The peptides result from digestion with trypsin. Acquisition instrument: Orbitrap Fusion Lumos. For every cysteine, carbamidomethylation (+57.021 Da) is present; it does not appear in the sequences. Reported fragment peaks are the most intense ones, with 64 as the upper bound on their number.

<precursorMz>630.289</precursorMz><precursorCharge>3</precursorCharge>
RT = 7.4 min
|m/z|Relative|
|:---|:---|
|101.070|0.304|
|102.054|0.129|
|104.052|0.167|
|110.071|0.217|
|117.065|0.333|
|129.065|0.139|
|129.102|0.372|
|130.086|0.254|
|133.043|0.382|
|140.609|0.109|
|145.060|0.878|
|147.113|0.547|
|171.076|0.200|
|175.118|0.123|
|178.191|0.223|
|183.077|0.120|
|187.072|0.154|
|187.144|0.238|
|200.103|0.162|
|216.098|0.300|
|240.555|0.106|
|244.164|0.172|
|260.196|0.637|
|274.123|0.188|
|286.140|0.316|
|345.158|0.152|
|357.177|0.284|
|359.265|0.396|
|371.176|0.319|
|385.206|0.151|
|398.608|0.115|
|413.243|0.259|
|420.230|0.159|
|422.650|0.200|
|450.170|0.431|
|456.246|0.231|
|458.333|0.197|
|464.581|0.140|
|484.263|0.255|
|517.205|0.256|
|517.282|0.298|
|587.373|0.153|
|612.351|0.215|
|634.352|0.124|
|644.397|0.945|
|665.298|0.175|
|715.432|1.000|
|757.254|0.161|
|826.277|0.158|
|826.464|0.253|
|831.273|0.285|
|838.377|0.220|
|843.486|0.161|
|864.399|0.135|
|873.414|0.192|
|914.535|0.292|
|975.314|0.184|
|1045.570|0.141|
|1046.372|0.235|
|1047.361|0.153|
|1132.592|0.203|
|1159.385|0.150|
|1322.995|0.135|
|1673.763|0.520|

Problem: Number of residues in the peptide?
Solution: Length: 18 residues.

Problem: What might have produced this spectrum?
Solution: SGACEDHSMAQAGEVVLK 99%

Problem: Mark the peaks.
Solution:
715.43 → y7
644.40 → y6
145.06 → b2
260.20 → y2
147.11 → y1
1673.76 → y15
359.27 → y3
133.04 → immonium C(cam)
129.10 → y1-H2O
117.07 → a2
286.14 → internal GEV
101.07 → immonium Q
216.10 → b3
914.54 → y9
357.18 → internal AGEV
413.24 → y8-H2O^2+
130.09 → y1-NH3
826.46 → y8-NH3
1046.37 → b10
110.07 → immonium H
1132.59 → y11
422.65 → b8^2+
458.33 → y4
975.31 → b9
104.05 → immonium M
200.10 → internal AQ
843.49 → y8
757.25 → b7
826.28 → b8-H2O
187.07 → internal GE
587.37 → y5
385.21 → internal GEVV
1045.57 → y10
129.07 → internal GA
864.40 → y16-NH3^2+
102.05 → immonium E

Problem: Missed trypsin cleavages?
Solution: Count: 0.

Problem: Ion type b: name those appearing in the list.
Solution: b2, b3, b7, b8, b9 and b10.

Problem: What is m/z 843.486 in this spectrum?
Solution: The peak at m/z 843.486 is assigned to y8, which represents the last 8 residues (QAGEVVLK), charge 1+.